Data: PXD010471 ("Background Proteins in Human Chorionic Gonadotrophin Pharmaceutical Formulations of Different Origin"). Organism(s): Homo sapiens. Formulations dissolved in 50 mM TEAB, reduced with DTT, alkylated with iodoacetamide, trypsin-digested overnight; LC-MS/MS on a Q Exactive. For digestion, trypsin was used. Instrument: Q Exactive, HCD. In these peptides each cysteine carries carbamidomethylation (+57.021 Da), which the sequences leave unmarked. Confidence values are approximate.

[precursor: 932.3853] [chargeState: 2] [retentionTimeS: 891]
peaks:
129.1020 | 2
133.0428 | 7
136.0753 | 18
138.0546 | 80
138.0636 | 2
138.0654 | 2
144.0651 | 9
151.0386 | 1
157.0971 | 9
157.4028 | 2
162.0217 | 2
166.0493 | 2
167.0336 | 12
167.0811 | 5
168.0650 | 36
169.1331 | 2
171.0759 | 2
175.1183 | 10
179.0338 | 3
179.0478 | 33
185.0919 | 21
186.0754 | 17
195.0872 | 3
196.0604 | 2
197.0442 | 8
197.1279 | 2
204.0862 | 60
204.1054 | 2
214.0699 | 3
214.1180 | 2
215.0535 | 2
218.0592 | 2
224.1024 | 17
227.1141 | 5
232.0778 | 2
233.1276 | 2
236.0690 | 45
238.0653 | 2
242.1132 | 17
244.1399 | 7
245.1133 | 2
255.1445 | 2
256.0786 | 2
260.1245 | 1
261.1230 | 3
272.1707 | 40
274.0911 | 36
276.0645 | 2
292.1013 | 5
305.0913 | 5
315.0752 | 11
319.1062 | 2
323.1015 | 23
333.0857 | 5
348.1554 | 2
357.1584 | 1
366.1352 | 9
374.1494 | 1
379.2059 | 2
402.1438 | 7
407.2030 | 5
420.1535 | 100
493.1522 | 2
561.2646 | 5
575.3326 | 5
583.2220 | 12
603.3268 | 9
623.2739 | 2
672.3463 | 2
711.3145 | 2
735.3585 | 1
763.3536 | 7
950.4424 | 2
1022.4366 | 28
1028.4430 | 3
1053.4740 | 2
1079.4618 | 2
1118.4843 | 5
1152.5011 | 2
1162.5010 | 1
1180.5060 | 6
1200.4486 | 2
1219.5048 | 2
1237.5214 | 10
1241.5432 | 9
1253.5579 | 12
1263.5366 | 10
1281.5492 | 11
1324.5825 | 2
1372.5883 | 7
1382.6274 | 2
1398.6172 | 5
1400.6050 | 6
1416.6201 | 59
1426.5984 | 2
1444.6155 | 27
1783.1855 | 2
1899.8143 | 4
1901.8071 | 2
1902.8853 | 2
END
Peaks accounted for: y4 = 420.1535, a13 = 1416.6201, y2 = 236.0690, y1 = 179.0478, b9 = 1022.4366, b13 = 1444.6155, y3 = 323.1015, imm. Y = 136.0753, PSG internal = 242.1132, PSG-H2O internal = 224.1024, y5 = 583.2220, a12 = 1253.5579, b12 = 1281.5492, b12-H2O = 1263.5366, b5 = 603.3268, y4-H2O = 402.1438, b2 = 244.1399, imm. C(cam) = 133.0428, b6 = 763.3536, b11 = 1180.5060, b3 = 407.2030, y3-H2O = 305.0913, b2-NH3 = 227.1141, a5 = 575.3326, YPS internal = 348.1554, a11 = 1152.5011, b10 = 1079.4618, a3 = 379.2059, y2-H2O = 218.0592, b13-H2O = 1426.5984, GTT internal = 260.1245, a6 = 735.3585, PVC internal = 357.1584, b11-H2O = 1162.5010
Interpretation: SRYPVCGSDGTTYPSGC - firm, 99%
PTMs: only the fixed ones
Mass error: -0.2 ppm
Explained intensity: 49%
Bond coverage: 12 of 16
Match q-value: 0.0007
Protein match: Insulin-like growth factor-binding protein 7 (IGFBP7, Q16270)
Taxon: Homo sapiens
Precursor neutral mass: 1862.756 Da
Residues whose order the peaks leave open: S1-R2, P4-V5, G7-D9